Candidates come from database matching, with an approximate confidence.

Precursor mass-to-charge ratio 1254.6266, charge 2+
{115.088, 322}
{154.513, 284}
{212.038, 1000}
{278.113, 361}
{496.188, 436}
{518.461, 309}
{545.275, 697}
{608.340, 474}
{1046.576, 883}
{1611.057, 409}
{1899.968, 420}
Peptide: AIGYGM[Oxidation]PGVTVNGNDPLEVYQAVK (0.60)
Precursor neutral mass: 2507.239 Da
Explained peaks: 608.340 = y5 | 1046.576 = y9 | 1899.968 = y18 | 545.275 = b6-CH4SO | 278.113 = int. GYG

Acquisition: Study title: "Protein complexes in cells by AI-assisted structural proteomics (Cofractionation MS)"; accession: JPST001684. Taxon: Bacillus subtilis subsp. subtilis str. 168. Experimental condition: strain: 168. The enzyme used for digestion was trypsin. MS/MS acquired on Q Exactive.